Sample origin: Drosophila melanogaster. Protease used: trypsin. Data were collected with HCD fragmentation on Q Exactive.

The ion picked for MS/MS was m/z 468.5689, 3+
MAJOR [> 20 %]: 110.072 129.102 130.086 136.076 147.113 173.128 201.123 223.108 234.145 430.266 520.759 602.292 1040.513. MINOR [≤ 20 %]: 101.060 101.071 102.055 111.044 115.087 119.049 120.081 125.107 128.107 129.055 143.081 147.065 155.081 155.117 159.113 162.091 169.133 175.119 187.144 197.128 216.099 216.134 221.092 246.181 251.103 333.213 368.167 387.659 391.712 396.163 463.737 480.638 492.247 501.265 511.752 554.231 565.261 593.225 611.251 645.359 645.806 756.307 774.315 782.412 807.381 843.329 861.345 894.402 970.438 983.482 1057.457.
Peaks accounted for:
mz,ion
147.113,y(1)+
234.145,y(2)+
333.213,y(3)+
430.266,y(4)+
645.359,y(6)+
782.412,y(7)+
391.712,y(7)++
463.737,y(9)++
983.482,y(10)+
492.247,y(10)++
1040.513,y(11)+
520.759,y(11)++
602.292,y(12)++
645.806,y(13)++
201.123,b(2)+
129.102,y(1)-H2O+
130.086,y(1)-NH3+
216.134,y(2)-H2O+
511.752,y(11)-H2O++
173.128,a(2)+
169.133,int. PV-CO
197.128,int. PV
216.099,int. SQ
221.092,int. YG
223.108,int. SY-CO
251.103,int. SY
101.071,imm Q
110.072,imm H
136.076,imm Y
Sequence: LSYGGGSHSQPVSK
Probability correct: 99%
Modifications: none
Formula: C60H94N18O21
Calculated mass: 1402.6841 Da
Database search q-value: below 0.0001
Protein match: BcDNA.GH07269 (Dmel\CG31705, Q9VKG4)
Observed mass: 1402.685 Da
Residues whose order the peaks leave open: G6-S7, S9-Q10